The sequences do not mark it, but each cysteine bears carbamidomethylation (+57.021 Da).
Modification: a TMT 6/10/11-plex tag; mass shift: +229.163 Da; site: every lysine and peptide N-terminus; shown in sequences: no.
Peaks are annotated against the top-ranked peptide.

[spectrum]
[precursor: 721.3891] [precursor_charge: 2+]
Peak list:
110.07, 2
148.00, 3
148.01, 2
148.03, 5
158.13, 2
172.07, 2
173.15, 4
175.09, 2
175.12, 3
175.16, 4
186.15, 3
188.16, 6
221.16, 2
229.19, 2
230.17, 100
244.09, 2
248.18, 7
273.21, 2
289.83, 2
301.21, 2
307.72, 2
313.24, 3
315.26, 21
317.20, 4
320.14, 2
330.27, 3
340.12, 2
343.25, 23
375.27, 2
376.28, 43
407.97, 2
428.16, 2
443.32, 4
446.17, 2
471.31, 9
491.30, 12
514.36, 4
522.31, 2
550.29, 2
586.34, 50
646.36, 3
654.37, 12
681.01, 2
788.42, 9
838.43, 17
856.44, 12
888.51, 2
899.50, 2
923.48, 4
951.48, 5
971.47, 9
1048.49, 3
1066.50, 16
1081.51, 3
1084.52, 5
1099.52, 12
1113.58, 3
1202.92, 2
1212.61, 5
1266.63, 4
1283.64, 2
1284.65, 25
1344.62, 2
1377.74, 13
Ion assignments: 230.17 whole tag; 244.09 int. QD; 315.26 a(1); 343.25 b(1); 376.28 y(1); 443.32 a(2); 446.17 int. QDW(ox); 471.31 b(2); 491.30 y(2); 586.34 b(3); 654.37 y(3); 788.42 b(4); 838.43 y(4)-H2O; 856.44 y(4); 923.48 a(5); 951.48 b(5); 971.47 y(5); 1048.49 b(6)-H2O; 1066.50 b(6); 1081.51 y(6)-H2O; 1099.52 y(6)
Proposed sequence: IQDW(ox)YDK (0.90)
Calculated mass: 1440.7655 Da
Precursor mass error: -1.3 ppm
Precursor neutral mass: 1440.764 Da

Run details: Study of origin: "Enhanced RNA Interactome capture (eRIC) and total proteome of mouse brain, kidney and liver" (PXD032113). Sample species: Mus musculus. Conditions of this sample: strain: C57BL/6J; genotype: wild type. Peptides were produced with trypsin as the protease. What were the spectra measured on? Orbitrap Fusion Lumos.